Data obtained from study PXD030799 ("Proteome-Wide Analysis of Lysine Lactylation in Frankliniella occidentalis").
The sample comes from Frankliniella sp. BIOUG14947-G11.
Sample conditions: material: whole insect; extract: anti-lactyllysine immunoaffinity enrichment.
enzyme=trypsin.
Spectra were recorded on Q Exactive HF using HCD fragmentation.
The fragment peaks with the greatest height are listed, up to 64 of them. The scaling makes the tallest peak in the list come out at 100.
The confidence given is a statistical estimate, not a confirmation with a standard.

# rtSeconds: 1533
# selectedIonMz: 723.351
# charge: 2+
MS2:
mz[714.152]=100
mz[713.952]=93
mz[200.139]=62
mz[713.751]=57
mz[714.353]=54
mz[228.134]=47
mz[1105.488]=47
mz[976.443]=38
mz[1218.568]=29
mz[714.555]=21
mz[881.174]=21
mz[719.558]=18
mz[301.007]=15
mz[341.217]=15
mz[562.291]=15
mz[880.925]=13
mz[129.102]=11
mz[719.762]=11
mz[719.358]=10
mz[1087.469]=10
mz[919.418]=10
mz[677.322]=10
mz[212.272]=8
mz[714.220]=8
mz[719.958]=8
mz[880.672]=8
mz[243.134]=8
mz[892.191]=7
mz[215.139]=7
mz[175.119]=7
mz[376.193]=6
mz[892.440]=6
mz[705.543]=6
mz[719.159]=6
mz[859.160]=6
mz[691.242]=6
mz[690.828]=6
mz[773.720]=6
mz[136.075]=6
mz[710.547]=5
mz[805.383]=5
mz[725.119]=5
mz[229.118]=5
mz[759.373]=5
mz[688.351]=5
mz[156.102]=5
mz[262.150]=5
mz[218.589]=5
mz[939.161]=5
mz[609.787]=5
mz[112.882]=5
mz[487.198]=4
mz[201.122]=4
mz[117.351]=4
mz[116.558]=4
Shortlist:
- NIIEGNQDSVNSR (prob. 0.99)
PTMs: none
Elemental formula: C57H96N20O24
Calculated mass: 1444.6906 Da
Explained intensity: 42%
Bond coverage: 10 of 12
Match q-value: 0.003
Neutral mass: 1444.687 Da
Residues the ladder does not order: N1-I2, S9-V10
Peak assignments: 175.12 (y1 +R), 262.15 (y2 +S), 376.19 (y3 +N), 562.29 (y5 +SV), 677.32 (y6 +D), 805.38 (y7 +Q), 919.42 (y8 +N), 976.44 (y9 +G), 1105.49 (y10 +E), 1218.57 (y11 +I), 609.79 (y11++), 228.13 (b2 +NI), 341.22 (b3 +I), 1087.47 (y10-H2O), 200.14 (a2), 714.35 (parent-H2O++), 215.14 (int. IE-CO), 243.13 (int. IE)